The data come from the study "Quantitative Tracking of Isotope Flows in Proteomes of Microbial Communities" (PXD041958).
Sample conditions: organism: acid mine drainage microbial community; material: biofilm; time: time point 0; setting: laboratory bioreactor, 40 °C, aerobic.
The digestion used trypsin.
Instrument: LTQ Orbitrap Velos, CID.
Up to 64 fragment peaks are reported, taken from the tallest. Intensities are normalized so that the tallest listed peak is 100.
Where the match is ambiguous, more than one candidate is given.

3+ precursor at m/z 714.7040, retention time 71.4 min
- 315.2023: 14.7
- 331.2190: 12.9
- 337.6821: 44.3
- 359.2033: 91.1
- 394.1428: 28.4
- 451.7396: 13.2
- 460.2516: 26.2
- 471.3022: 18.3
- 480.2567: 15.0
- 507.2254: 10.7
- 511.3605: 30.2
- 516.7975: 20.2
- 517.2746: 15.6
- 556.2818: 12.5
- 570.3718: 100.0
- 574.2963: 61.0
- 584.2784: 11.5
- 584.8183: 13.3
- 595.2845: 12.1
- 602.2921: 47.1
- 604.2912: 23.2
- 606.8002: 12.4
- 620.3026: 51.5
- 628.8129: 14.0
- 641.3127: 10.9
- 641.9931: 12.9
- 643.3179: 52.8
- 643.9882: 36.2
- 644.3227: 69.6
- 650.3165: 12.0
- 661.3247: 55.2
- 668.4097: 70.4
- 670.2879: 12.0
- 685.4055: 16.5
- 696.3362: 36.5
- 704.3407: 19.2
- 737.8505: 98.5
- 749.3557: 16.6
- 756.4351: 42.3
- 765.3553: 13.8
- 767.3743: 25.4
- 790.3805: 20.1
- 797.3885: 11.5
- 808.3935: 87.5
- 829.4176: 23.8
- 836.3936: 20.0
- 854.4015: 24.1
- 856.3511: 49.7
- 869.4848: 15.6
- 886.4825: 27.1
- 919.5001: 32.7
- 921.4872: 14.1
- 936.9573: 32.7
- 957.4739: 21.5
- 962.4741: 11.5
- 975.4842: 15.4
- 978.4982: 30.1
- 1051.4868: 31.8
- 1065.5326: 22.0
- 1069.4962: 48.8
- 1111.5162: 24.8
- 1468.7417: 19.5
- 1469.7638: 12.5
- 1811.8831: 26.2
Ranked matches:
1. LRVAIDSMPQELDEVDRR (90%)
Precursor mass error: +0.1 ppm; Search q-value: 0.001; Neutral mass: 2141.090 Da; Order not shown by the fragments: L1-R2, V3-D6, S7-M8, P9-E11, L12-D13, E14-D16
Assigned peaks: y2 (331.2190); y5^2+ (337.6821); y7^2+ (451.7396); y10^2+ (628.8129); y12^2+ (737.8505); y16^2+ (936.9573); b6 (668.4097); b8 (886.4825); b13 (1468.7417); b16 (1811.8831); y10-NH3^2+ (620.3026); b17-H2O^2+ (975.4842)